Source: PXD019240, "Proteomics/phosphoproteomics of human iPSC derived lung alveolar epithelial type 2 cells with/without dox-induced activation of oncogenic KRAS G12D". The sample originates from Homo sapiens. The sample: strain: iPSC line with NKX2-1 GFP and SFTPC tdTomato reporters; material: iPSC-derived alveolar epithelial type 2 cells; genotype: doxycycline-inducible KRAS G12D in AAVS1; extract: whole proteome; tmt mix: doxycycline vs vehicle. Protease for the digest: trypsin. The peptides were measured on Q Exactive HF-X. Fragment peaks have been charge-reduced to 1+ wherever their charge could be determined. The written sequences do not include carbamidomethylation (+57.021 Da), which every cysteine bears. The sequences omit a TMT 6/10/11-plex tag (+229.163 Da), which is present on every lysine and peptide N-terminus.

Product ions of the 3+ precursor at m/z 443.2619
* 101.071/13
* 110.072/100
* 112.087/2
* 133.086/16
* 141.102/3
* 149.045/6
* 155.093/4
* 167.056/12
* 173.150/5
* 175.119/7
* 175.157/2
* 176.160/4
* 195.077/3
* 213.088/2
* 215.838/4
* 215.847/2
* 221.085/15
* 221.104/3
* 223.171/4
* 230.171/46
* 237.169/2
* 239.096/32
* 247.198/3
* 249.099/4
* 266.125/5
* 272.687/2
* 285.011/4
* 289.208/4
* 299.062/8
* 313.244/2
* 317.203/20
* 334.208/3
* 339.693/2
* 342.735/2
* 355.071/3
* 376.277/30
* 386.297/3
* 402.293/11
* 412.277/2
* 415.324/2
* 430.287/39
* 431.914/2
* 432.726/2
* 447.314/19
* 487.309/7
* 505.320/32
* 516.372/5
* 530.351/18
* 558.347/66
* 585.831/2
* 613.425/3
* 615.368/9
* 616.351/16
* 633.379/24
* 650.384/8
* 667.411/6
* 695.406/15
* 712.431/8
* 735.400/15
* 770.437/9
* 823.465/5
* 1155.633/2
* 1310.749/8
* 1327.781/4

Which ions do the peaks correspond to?
101.071  imm. Q
110.072  imm. H
230.171  cleaved tag
266.125  int. QH
289.208  a1
317.203  b1
339.693  b4-NH3++
376.277  y1
402.293  a2
412.277  b2-H2O
430.287  b2
487.309  y2-H2O
505.320  y2
530.351  a3
558.347  b3
615.368  y3-H2O
616.351  y3-NH3
633.379  y3
667.411  a4
695.406  b4
770.437  y4
823.465  b5
1327.781  precursor

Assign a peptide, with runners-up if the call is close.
{"SLQHQEK": "99%"}

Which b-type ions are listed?
b1, b2, b3, b4 and b5.